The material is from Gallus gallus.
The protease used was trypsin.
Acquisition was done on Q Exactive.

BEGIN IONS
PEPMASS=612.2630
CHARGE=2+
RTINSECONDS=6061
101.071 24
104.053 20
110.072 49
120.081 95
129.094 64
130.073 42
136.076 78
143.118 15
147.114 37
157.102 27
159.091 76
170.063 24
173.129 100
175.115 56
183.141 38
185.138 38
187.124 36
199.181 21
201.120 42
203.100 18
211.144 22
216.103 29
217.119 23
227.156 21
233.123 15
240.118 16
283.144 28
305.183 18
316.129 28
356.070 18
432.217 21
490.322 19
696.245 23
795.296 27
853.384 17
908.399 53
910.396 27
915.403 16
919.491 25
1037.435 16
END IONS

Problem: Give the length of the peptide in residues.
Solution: Residue count: 9.

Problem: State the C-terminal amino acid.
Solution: R (arginine).

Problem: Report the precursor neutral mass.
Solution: First m/z − 1.00728, then × 2: 1222.511 Da.

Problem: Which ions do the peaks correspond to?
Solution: y(3) +QER at 432.217 | y(5) +C(+45.99)D at 696.245 | y(7) +LV at 908.399 | y(8) +E at 1037.435 | b(2) +WE at 316.129 | imm(Q) at 101.071 | imm(W) at 159.091

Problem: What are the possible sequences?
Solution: WELVC(+45.99)DQER - 98%

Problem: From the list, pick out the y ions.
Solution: y3, y5, y7 and y8.

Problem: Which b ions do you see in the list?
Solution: b2.